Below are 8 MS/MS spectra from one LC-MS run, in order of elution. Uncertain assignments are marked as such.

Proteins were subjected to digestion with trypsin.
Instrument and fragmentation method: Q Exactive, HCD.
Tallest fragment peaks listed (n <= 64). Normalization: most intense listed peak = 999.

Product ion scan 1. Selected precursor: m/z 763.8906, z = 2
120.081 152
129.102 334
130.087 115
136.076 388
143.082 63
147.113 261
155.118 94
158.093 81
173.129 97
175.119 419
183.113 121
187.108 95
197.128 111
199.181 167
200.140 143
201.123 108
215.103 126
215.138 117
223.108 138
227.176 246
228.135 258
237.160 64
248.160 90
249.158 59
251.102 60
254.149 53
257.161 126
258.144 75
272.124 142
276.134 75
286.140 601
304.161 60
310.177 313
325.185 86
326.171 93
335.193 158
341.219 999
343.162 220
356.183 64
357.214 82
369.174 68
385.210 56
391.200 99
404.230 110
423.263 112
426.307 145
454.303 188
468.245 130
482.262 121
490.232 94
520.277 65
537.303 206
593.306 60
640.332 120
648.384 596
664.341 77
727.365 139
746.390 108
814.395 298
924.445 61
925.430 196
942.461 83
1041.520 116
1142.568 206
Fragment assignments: 147.113 -> y1; 248.160 -> y2; 335.193 -> y3; 482.262 -> y4; 640.332 -> y6; 727.365 -> y7; 814.395 -> y8; 942.461 -> y9; 1041.520 -> y10; 1142.568 -> y11; 143.082 -> b2; 286.140 -> b3; 385.210 -> b4; 129.102 -> y1-18; 130.087 -> y1-17; 924.445 -> y9-18; 925.430 -> y9-17; 468.245 -> b5-18; 258.144 -> a3; 357.214 -> a4; 120.081 -> imm(F)
Sequence: AAE[+14.0157]VTVQSSGTFSTK, probability 90%
Calculated mass: 1525.7624 Da
Backbone bonds with an ion: 12 of 14
Order not fixed by the main ion series: G10-T11

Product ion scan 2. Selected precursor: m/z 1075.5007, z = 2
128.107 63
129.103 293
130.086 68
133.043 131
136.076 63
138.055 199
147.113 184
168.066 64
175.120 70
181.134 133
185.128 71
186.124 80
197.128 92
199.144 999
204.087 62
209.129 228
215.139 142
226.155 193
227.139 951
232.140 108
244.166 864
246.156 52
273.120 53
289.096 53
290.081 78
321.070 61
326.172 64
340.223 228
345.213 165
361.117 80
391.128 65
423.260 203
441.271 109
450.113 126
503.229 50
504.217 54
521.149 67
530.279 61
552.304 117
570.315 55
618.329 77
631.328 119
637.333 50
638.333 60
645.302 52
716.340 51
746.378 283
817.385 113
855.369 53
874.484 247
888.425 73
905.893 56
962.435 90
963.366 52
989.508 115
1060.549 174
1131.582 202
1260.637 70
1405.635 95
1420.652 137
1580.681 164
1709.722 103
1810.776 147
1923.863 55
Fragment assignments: 147.113 -> y1; 244.166 -> y2; 345.213 -> y3; 618.329 -> y5; 874.484 -> y8; 989.508 -> y9; 1060.549 -> y10; 1131.582 -> y11; 1260.637 -> y12; 1420.652 -> y13; 1580.681 -> y14; 1709.722 -> y15; 855.369 -> y15^2+; 1810.776 -> y16; 905.893 -> y16^2+; 1923.863 -> y17; 962.435 -> y17^2+; 227.139 -> b2; 340.223 -> b3; 441.271 -> b4; 570.315 -> b5; 129.103 -> y1-18; 130.086 -> y1-17; 226.155 -> y2-18; 209.129 -> b2-18; 423.260 -> b4-18; 552.304 -> b5-18; 199.144 -> a2; 186.124 -> int. KG; 197.128 -> int. LT-18; 215.139 -> int. LT; 289.096 -> int. GAC[+57.0215]; 290.081 -> int. EC[+57.0215]; 321.070 -> int. C[+57.0215]C[+57.0215]; 361.117 -> int. C[+57.0215]EA; 391.128 -> int. TEC[+57.0215]; 450.113 -> int. EC[+57.0215]C[+57.0215]; 504.217 -> int. LTEC[+57.0215]; 521.149 -> int. C[+57.0215]C[+57.0215]EA; 133.043 -> imm(C(cam))
Sequence: [+42.0106]-AILTEC[+57.0215]C[+57.0215]EAADKGAC[+57.0215]LTPK, probability 85%
Calculated mass: 2148.9854 Da
Backbone bonds with an ion: 14 of 18
Order not fixed by the main ion series: A1-I2, K12-A14, C15-L16

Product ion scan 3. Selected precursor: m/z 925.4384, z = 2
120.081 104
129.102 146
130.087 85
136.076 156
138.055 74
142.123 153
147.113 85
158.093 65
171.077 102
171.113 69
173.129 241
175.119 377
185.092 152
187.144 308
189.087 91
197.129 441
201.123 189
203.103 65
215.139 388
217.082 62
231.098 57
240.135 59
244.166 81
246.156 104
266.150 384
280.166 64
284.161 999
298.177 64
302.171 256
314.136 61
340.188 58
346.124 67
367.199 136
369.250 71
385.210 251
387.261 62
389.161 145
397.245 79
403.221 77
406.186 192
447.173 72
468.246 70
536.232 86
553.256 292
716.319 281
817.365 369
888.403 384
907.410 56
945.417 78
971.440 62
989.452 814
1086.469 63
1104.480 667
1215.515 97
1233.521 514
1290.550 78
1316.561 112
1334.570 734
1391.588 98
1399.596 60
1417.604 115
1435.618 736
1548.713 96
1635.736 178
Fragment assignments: 175.119 -> y1; 246.156 -> y2; 406.186 -> y3; 553.256 -> y4; 716.319 -> y5; 817.365 -> y6; 888.403 -> y7; 989.452 -> y8; 1104.480 -> y9; 1233.521 -> y10; 1334.570 -> y11; 1435.618 -> y12; 1548.713 -> y13; 1635.736 -> y14; 215.139 -> b2; 302.171 -> b3; 158.093 -> y1-17; 389.161 -> y3-17; 536.232 -> y4-17; 971.440 -> y8-18; 1086.469 -> y9-18; 1215.515 -> y10-18; 1316.561 -> y11-18; 1417.604 -> y12-18; 197.129 -> b2-18; 284.161 -> b3-18; 397.245 -> b4-18; 187.144 -> a2; 171.077 -> int. TS-18; 173.129 -> int. SL-28; 185.092 -> int. TT-18; 189.087 -> int. TS; 201.123 -> int. SL; 203.103 -> int. TT; 217.082 -> int. DT; 231.098 -> int. TE; 346.124 -> int. TED; 403.221 -> int. TSLT; 447.173 -> int. TTED; 120.081 -> imm(F); 136.076 -> imm(Y)
Sequence: ITSLTTEDTATYFC[+57.0215]AR, probability 75%

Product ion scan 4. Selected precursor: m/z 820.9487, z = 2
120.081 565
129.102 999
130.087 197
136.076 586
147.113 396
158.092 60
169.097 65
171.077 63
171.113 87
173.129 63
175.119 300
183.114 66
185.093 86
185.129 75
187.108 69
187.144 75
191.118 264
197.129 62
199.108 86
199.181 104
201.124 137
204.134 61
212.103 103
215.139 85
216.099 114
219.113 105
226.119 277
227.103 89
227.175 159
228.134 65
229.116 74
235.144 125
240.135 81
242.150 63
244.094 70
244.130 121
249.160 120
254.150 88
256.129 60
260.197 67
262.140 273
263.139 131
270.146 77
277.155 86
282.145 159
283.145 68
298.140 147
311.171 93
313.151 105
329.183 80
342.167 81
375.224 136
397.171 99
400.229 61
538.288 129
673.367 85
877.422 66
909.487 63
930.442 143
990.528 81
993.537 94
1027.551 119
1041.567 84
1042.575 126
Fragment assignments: 147.113 -> y1; 262.140 -> y2; 375.224 -> y3; 538.288 -> y4; 219.113 -> b2; 990.528 -> b9; 129.102 -> y1-18; 130.087 -> y1-17; 244.130 -> y2-18; 191.118 -> a2; 311.171 -> int. NTL-18; 329.183 -> int. NTL; 120.081 -> imm(F); 136.076 -> imm(Y)
Sequence: AFSN[+0.9840]KNTLIIYLDK, probability 45% / AFSNKN[+0.9840]TLIIYLDK, probability 40%
Too few site-determining ions to place the modification firmly.

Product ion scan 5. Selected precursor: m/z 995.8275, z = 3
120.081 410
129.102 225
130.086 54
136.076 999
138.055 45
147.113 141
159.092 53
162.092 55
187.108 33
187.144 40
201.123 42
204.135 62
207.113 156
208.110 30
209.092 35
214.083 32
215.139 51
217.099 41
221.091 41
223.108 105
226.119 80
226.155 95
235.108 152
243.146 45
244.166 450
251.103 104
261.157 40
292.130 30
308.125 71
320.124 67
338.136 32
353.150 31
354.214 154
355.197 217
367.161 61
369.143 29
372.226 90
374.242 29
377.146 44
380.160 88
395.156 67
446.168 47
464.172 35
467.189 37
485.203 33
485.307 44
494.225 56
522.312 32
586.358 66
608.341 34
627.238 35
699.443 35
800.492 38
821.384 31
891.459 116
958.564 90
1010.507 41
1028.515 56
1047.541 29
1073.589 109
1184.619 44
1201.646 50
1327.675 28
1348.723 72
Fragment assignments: 147.113 -> y1; 244.166 -> y2; 372.226 -> y3; 485.307 -> y4; 586.358 -> y5; 699.443 -> y6; 800.492 -> y7; 958.564 -> y9; 1073.589 -> y10; 1201.646 -> y11; 1348.723 -> y12; 1047.541 -> y19^2+; 235.108 -> b2; 485.203 -> b4; 129.102 -> y1-18; 130.086 -> y1-17; 226.155 -> y2-18; 354.214 -> y3-18; 355.197 -> y3-17; 1184.619 -> y11-17; 217.099 -> b2-18; 380.160 -> b3-18; 467.189 -> b4-18; 207.113 -> a2; 187.108 -> int. VS; 187.144 -> int. TL-28; 201.123 -> int. SL; 215.139 -> int. TL; 221.091 -> int. GY; 223.108 -> int. SY-28; 226.119 -> int. QP; 243.146 -> int. NK; 251.103 -> int. SY; 308.125 -> int. SGY; 320.124 -> int. SYS-18; 338.136 -> int. SYS; 395.156 -> int. YSSG; 120.081 -> imm(F); 136.076 -> imm(Y)
Sequence: FSYSSGYVSLSSENKFQN[+0.9840]SATLTIQPK isolated at M+1, probability 90%
Calculated mass: 2983.4451 Da
Backbone bonds with an ion: 14 of 26
Order not fixed by the main ion series: F1-S2, Y3-S4, S5-V8, S9-K15, S19-A20

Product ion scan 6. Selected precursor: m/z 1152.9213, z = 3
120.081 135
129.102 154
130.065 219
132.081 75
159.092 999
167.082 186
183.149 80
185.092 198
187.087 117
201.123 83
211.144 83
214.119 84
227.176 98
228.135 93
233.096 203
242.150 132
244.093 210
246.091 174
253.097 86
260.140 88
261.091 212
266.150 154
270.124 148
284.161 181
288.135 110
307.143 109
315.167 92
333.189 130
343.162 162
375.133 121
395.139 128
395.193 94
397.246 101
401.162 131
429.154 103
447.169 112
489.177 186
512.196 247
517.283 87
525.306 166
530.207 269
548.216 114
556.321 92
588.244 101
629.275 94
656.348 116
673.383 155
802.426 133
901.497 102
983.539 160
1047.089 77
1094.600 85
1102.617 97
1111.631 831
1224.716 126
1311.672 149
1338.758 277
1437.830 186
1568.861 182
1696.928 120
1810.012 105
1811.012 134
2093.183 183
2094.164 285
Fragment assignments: 307.143 -> y2; 517.283 -> y4; 673.383 -> y5; 802.426 -> y6; 901.497 -> y7; 1111.631 -> y9; 556.321 -> y9^2+; 1224.716 -> y10; 1338.758 -> y11; 1437.830 -> y12; 1568.861 -> y13; 1696.928 -> y14; 1810.012 -> y15; 2093.183 -> y18; 1047.089 -> y18^2+; 261.091 -> b2; 447.169 -> b3; 548.216 -> b4; 129.102 -> y1-18; 1094.600 -> y9-17; 530.207 -> b4-18; 629.275 -> b5-18; 233.096 -> a2; 167.082 -> int. PS-18; 183.149 -> int. LP-28; 185.092 -> int. PS; 201.123 -> int. TV; 211.144 -> int. LP; 214.119 -> int. VN; 228.135 -> int. VQ; 242.150 -> int. LQ; 244.093 -> int. NE; 246.091 -> int. NM; 260.140 -> int. WT-28; 266.150 -> int. PSV-18; 270.124 -> int. WT-18; 284.161 -> int. PSV; 288.135 -> int. WT; 315.167 -> int. TVN; 343.162 -> int. NEV; 375.133 -> int. MNE; 397.246 -> int. PSVL; 489.177 -> int. NMNE; 525.306 -> int. PSVLQ; 656.348 -> int. PSVLQM; 159.092 -> imm(W); 1811.012 -> y15 isotope
Sequence: EMWTVNMNEVQPSVLQMVNLPLVERPIC[+57.0215]K isolated at M+2, probability 95%
Calculated mass: 3453.7281 Da
Backbone bonds with an ion: 16 of 28
Order not fixed by the main ion series: E1-M2, V5-Q11, P12-V14, P21-L22, P26-I27, C28-K29

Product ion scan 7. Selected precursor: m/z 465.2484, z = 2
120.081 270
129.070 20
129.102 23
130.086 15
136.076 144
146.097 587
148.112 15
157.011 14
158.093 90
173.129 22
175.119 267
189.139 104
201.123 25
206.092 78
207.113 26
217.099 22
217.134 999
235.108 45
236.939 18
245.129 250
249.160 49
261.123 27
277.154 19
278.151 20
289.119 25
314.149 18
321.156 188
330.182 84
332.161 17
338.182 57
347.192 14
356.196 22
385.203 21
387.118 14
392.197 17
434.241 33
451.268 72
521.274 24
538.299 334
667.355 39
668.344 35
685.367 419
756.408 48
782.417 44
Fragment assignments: 175.119 -> y1; 338.182 -> y2; 451.268 -> y3; 538.299 -> y4; 685.367 -> y5; 756.408 -> y6; 245.129 -> b2; 392.197 -> b3; 158.093 -> y1-17; 321.156 -> y2-17; 434.241 -> y3-17; 521.274 -> y4-17; 667.355 -> y5-18; 668.344 -> y5-17; 146.097 -> a1; 217.134 -> a2; 173.129 -> int. SL-28; 201.123 -> int. SL; 207.113 -> int. FS-28; 217.099 -> int. FS-18; 235.108 -> int. FS; 249.160 -> int. LY-28; 277.154 -> int. LY; 120.081 -> imm(F); 136.076 -> imm(Y)
Sequence: [+26.0157]-FAFSLYR, probability 85%
Calculated mass: 928.4807 Da
Backbone bonds with an ion: 6 of 6
Order not fixed by the main ion series: none

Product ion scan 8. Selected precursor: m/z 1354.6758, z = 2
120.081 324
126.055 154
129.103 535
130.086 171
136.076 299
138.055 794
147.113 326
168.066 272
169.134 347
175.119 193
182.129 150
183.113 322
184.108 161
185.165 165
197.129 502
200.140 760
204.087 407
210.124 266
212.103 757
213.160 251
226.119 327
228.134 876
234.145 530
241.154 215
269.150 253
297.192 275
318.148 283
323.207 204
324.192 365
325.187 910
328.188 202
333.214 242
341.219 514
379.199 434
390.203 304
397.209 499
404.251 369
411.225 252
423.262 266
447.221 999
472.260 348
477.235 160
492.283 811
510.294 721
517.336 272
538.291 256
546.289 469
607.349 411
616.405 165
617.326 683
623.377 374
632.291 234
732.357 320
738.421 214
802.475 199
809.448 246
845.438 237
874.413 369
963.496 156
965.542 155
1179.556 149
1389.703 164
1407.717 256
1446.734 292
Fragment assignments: 147.113 -> y1; 234.145 -> y2; 333.214 -> y3; 404.251 -> y4; 517.336 -> y5; 616.405 -> y6; 802.475 -> y8; 228.134 -> b2; 341.219 -> b3; 129.103 -> y1-18; 130.086 -> y1-17; 210.124 -> b2-18; 323.207 -> b3-18; 324.192 -> b3-17; 423.262 -> b4-17; 538.291 -> b5-17; 200.140 -> a2; 328.188 -> int. IVD; 390.203 -> int. FLE; 120.081 -> imm(F); 136.076 -> imm(Y)
Sequence: QVIVDC[+57.0215]SYLQFLEM[+15.9949]YGEVLAVSK isolated at M+1, probability 90%
Calculated mass: 2706.3285 Da
Backbone bonds with an ion: 9 of 22
Order not fixed by the main ion series: Q1-V2, V4-Y15, G16-E17